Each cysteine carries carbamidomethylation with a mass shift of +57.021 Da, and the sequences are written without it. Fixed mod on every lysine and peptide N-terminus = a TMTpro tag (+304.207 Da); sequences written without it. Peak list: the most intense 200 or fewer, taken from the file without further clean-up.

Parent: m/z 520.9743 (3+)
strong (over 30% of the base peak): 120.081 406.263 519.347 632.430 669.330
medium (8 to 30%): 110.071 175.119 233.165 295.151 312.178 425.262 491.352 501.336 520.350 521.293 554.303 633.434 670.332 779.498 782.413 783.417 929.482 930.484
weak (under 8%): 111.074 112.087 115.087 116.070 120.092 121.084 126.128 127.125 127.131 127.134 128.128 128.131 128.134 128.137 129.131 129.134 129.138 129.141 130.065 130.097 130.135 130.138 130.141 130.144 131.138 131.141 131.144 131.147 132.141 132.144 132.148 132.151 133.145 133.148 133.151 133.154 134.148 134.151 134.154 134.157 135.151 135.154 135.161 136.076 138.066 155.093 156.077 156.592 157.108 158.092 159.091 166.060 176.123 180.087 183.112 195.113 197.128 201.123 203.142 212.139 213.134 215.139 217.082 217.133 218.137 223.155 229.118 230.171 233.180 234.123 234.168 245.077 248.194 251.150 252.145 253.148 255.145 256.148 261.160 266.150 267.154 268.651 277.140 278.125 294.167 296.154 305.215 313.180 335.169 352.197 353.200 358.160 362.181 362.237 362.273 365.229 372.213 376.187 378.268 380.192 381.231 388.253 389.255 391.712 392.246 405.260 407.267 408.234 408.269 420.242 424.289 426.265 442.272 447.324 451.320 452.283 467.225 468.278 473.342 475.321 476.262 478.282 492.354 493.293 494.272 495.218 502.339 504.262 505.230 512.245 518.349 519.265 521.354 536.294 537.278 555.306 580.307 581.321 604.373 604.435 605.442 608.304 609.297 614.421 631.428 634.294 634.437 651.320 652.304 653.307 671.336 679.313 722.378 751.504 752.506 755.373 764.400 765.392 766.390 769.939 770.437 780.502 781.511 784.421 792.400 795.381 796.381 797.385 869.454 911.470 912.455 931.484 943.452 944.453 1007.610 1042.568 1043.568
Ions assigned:
| m/z | ion |
|---|---|
| 175.12 | y1 +R |
| 312.18 | y2 +H |
| 156.59 | y2 2+ |
| 425.26 | y3 +I |
| 213.13 | y3 2+ |
| 554.30 | y4 +E |
| 669.33 | y5 +D |
| 335.17 | y5 2+ |
| 782.41 | y6 +I |
| 391.71 | y6 2+ |
| 929.48 | y7 +F |
| 1042.57 | y8 +L |
| 406.26 | b1 +T |
| 519.35 | b2 +I |
| 632.43 | b3 +L |
| 779.50 | b4 +F |
| 1007.61 | b6 +ID |
| 157.11 | y1-H2O |
| 158.09 | y1-NH3 |
| 294.17 | y2-H2O |
| 295.15 | y2-NH3 |
| 408.23 | y3-NH3 |
| 536.29 | y4-H2O |
| 537.28 | y4-NH3 |
| 268.65 | y4-H2O 2+ |
| 651.32 | y5-H2O |
| 652.30 | y5-NH3 |
| 764.40 | y6-H2O |
| 765.39 | y6-NH3 |
| 911.47 | y7-H2O |
| 912.46 | y7-NH3 |
| 501.34 | b2-H2O |
| 614.42 | b3-H2O |
| 378.27 | a1 |
| 491.35 | a2 |
| 604.44 | a3 |
| 751.50 | a4 |
| 201.12 | internal ID-CO |
| 217.08 | internal DE-CO |
| 223.16 | internal IH-CO |
| 229.12 | internal ID |
| 233.17 | internal LF-CO |
| 245.08 | internal DE |
| 251.15 | internal IH |
| 261.16 | internal LF |
| 358.16 | internal IDE |
| 362.18 | internal EIH-H2O |
| 376.19 | internal FID |
| 380.19 | internal EIH |
| 495.22 | internal DEIH |
| 505.23 | internal FIDE |
| 110.07 | imm. H |
| 112.09 | imm. R-NH3 |
| 120.08 | imm. F |
| 305.22 | intact tag |
| 126.13 | reporter |
| 127.13 | reporter |
| 127.13 | reporter |
| 127.13 | reporter |
| 128.13 | reporter |
| 128.13 | reporter |
| 128.13 | reporter |
| 128.14 | reporter |
| 129.13 | reporter |
| 129.13 | reporter |
| 129.14 | reporter |
| 129.14 | reporter |
| 130.14 | reporter |
| 130.14 | reporter |
| 130.14 | reporter |
| 130.14 | reporter |
| 131.14 | reporter |
| 131.14 | reporter |
| 131.14 | reporter |
| 131.15 | reporter |
| 132.14 | reporter |
| 132.14 | reporter |
| 132.15 | reporter |
| 132.15 | reporter |
| 133.15 | reporter |
| 133.15 | reporter |
| 133.15 | reporter |
| 133.15 | reporter |
| 134.15 | reporter |
| 134.15 | reporter |
| 134.15 | reporter |
| 134.16 | reporter |
| 135.15 | reporter |
| 135.15 | reporter |
| 135.16 | reporter |
| 111.07 | imm. H isotope |
| 121.08 | imm. F isotope |
| 176.12 | y1 isotope |
| 234.17 | internal LF-CO isotope |
| 296.15 | y2-NH3 isotope |
| 313.18 | y2 isotope |
| 407.27 | b1 isotope |
| 408.27 | b1 2nd isotope |
| 426.27 | y3 isotope |
| 492.35 | a2 isotope |
| 502.34 | b2-H2O isotope |
| 520.35 | b2 isotope |
| 521.35 | b2 2nd isotope |
| 555.31 | y4 isotope |
| 605.44 | a3 isotope |
| 633.43 | b3 isotope |
| 634.44 | b3 2nd isotope |
| 653.31 | y5-NH3 isotope |
| 670.33 | y5 isotope |
| 671.34 | y5 2nd isotope |
| 752.51 | a4 isotope |
| 766.39 | y6-NH3 isotope |
| 780.50 | b4 isotope |
| 781.51 | b4 2nd isotope |
| 783.42 | y6 isotope |
| 784.42 | y6 2nd isotope |
| 930.48 | y7 isotope |
| 931.48 | y7 2nd isotope |
| 1043.57 | y8 isotope |
Possible sequences:
- TILFIDEIHR	0.99
Modified residues: only the fixed ones | Formula: C66[13C]7H118N16[15N]2O19 | Error: +0.9 ppm | Source protein: ATPase WRNIP1 (WRNIP1, Q96S55) | Location: 323-332

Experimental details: Taxonomy: Homo sapiens. Recorded for this sample: material: cells. The enzyme used for digestion was trypsin. Ion dissociation was performed by HCD.